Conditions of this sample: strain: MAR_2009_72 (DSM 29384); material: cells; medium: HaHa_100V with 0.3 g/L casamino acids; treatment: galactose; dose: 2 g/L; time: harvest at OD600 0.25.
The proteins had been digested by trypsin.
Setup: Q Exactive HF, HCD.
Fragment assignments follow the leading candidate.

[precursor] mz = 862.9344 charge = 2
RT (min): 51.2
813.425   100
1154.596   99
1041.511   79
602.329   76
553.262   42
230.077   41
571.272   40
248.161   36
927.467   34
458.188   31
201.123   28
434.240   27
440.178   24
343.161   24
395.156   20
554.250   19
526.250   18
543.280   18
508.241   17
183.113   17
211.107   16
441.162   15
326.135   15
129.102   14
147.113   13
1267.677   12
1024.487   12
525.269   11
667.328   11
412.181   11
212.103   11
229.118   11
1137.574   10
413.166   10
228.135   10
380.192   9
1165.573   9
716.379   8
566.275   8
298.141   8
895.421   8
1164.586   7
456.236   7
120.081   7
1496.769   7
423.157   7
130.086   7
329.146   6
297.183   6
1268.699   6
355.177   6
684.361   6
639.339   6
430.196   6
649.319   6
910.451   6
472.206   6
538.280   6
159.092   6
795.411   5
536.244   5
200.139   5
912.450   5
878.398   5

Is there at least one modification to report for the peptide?
Nope.

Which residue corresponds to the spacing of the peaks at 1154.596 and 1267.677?
Measured gap 113.081 versus residue mass 113.084: a match to leucine or isoleucine (L/I).

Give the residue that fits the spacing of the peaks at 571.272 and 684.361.
It works out to 113.089, which fits leucine or isoleucine (L/I) (residue mass 113.084).

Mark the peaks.
813.425 -> y7; 1154.596 -> y10; 1041.511 -> y9; 602.329 -> y5; 553.262 -> b5-H2O; 230.077 -> internal DN; 571.272 -> b5; 248.161 -> y2; 927.467 -> y8; 458.188 -> b4; 201.123 -> a2; 434.240 -> y3; 440.178 -> b4-H2O; 343.161 -> internal DNI; 554.250 -> b5-NH3; 543.280 -> a5; 211.107 -> b2-H2O; 441.162 -> b4-NH3; 326.135 -> b3-H2O; 129.102 -> y1-H2O; 147.113 -> y1; 1267.677 -> y11; 1024.487 -> y9-NH3; 667.328 -> b6-NH3; 212.103 -> internal NP; 229.118 -> b2; 1137.574 -> y10-NH3; 228.135 -> internal NI; 380.192 -> internal PNPA; 716.379 -> y6; 566.275 -> internal PNPAW; 895.421 -> b8-NH3; 130.086 -> y1-NH3; 329.146 -> internal VDN; 355.177 -> internal PAW; 684.361 -> b6; 430.196 -> a4; 159.092 -> imm. W; 795.411 -> y7-H2O; 200.139 -> internal NI-CO; 912.450 -> b8

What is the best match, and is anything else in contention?
EVDNIINNPNPAWTK (0.99)

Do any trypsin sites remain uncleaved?
Zero.